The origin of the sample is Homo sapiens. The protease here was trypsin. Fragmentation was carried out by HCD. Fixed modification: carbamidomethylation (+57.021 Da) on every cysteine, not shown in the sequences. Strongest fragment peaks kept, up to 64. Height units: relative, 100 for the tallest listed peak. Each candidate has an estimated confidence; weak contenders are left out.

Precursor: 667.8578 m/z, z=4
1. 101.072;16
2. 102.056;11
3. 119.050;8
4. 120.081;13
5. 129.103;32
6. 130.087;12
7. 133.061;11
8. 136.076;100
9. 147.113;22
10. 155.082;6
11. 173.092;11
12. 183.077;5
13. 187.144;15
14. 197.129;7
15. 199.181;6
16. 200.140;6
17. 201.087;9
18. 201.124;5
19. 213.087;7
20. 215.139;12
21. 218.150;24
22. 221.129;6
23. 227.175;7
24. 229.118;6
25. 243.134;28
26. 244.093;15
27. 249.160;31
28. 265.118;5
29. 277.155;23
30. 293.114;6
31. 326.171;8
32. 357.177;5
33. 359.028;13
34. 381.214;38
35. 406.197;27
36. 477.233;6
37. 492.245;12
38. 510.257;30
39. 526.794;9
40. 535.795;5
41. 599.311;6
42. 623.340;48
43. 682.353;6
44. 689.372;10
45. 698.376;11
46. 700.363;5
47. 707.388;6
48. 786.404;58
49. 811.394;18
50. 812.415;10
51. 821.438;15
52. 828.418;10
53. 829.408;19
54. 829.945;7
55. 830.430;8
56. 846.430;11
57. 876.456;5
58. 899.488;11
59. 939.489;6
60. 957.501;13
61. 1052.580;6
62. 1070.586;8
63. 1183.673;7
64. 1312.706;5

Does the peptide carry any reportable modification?
No modification to report.

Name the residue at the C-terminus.
The residue is lysine (K).

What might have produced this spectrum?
{"EALERTEKLLETIDQLYLEYAK": 0.99}

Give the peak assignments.
101.072: Q immonium; 102.056: a1; 129.103: y1-H2O; 130.087: y1-NH3; 136.076: Y immonium; 147.113: y1; 173.092: a2; 183.077: b2-H2O; 187.144: internal TI-CO; 197.129: internal TI-H2O; 199.181: internal LL-CO; 200.140: y2-H2O; 201.087: b2; 201.124: y2-NH3; 215.139: internal TI; 218.150: y2; 227.175: internal LL; 229.118: internal ID; 243.134: internal LE; 244.093: internal DQ; 249.160: internal LY-CO; 265.118: internal EY-CO; 277.155: internal LY; 293.114: internal EY; 357.177: internal IDQ; 381.214: y3; 406.197: b7-H2O(2+); 477.233: internal LEYA; 492.245: y4-H2O; 510.257: y4; 526.794: b9-H2O(2+); 535.795: b9(2+); 599.311: b5; 623.340: y5; 682.353: b6-H2O; 698.376: b12-H2O(2+); 700.363: b6; 707.388: b12(2+); 786.404: y6; 811.394: b7-H2O; 821.438: b14(2+); 829.408: b7; 876.456: b15-H2O(2+); 899.488: y7; 939.489: b8-H2O; 957.501: b8; 1052.580: b9-H2O; 1070.586: b9; 1183.673: b10; 1312.706: b11

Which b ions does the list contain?
b2, b5, b6, b7, b8, b9, b10, b11, b12 and b14.

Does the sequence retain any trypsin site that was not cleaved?
The chain stayed uncut after R5 and K8, which makes 2.